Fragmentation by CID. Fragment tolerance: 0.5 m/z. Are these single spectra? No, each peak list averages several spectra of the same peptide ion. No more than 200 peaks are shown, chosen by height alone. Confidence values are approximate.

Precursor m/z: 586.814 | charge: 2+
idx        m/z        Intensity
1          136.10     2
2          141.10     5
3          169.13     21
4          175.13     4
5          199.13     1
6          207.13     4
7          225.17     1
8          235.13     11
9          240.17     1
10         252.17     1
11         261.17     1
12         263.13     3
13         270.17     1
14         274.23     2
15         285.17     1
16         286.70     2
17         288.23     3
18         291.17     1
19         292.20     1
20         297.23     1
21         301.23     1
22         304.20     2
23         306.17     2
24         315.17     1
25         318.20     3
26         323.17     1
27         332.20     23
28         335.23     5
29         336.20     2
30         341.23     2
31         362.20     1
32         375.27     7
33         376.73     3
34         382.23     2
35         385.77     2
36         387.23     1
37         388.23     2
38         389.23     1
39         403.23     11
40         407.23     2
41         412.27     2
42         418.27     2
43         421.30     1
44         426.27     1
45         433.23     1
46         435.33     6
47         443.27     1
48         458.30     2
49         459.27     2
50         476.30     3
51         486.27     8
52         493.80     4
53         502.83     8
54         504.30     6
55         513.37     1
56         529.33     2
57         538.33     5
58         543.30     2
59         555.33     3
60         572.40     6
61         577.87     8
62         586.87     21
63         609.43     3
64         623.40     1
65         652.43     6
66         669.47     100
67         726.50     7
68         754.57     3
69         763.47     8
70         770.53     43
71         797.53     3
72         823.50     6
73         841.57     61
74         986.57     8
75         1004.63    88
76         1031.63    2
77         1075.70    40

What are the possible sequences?
PAYATPHFIR, 99%

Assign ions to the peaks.
* 669.47 = y5
* 1004.63 = y8
* 841.57 = y7
* 770.53 = y6
* 1075.70 = y9
* 332.20 = b3
* 169.13 = b2
* 403.23 = b4
* 502.83 = y8 2+
* 486.27 = b5-H2O
* 986.57 = y8-H2O
* 577.87 = p-H2O 2+
* 375.27 = a4
* 435.33 = y3
* 823.50 = y7-H2O
* 572.40 = y4
* 652.43 = y5-NH3
* 504.30 = b5
* 538.33 = y9 2+
* 141.10 = a2
* 335.23 = y5 2+
* 175.13 = y1
* 555.33 = y4-NH3
* 288.23 = y2
* 476.30 = a5
* 385.77 = y6 2+

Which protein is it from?
Long-chain fatty acid transport protein 5 (Slc27a5, Q9ES38), residues 621 to 630.

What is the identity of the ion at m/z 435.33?
The ion at m/z 435.33 is y3, corresponding to the last 3 residues (FIR), charge 1+.

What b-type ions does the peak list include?
b2, b3, b4 and b5.

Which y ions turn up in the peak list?
y1, y2, y3, y4, y5, y6, y7, y8 and y9.